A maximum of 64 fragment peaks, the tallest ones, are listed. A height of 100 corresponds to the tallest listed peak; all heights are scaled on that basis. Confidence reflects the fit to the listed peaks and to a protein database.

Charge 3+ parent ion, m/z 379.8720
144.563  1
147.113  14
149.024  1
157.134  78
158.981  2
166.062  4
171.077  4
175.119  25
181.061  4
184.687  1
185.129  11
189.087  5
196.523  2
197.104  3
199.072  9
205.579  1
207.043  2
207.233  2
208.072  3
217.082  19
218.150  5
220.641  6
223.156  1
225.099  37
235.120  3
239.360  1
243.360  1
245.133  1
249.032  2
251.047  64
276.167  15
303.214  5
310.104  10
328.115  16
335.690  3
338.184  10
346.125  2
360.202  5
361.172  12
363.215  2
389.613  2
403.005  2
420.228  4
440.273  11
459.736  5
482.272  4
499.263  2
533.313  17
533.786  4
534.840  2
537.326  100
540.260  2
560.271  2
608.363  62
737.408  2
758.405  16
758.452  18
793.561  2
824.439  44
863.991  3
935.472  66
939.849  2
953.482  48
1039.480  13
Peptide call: ALESEAPHKR
Chance of being right: 0.99
Other possibilities: -
Modifications: none
Monoisotopic mass: 1136.5938 Da
Backbone bonds with an ion: 9 of 9
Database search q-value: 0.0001
Protein: CDKN2A-interacting protein (Cdkn2aip, Q8BI72)
Precursor neutral mass: 1136.594 Da
Order taken from the database: none
What each peak is: 157.134 is a2, 175.119 is y1, 185.129 is b2, 189.087 is int ES-28, 199.072 is int ES-18, 217.082 is int ES, 220.641 is y3(2+), 235.120 is int PH, 303.214 is y2, 328.115 is int ESE-18, 346.125 is int ESE, 360.202 is y6-18(2+), 363.215 is int PHK, 440.273 is y3, 533.786 is y9(2+), 537.326 is y4, 608.363 is y5, 737.408 is y6, 824.439 is y7, 935.472 is y8-18, 953.482 is y8

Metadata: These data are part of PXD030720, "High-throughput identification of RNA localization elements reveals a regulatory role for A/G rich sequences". The sample was sourced from Mus musculus. The study identifies RNA sequence elements in mouse 3′ UTRs that direct transcripts to neurites, using a massively parallel reporter assay in neuronal cell lines. Proteins binding the identified localization elements were found by pull-down with desthiobiotinylated RNA probes from lysates of differentiated CAD or N2a cells, followed by LC-MS/MS. Sample conditions: material: RNA pull-down eluate from differentiated neuronal cell lysate; extract: desthiobiotinylated RNA affinity purification. Digestion was done with trypsin. Which instrument? Q Exactive HF. Charge deconvolution was applied to those fragments whose charge was readable.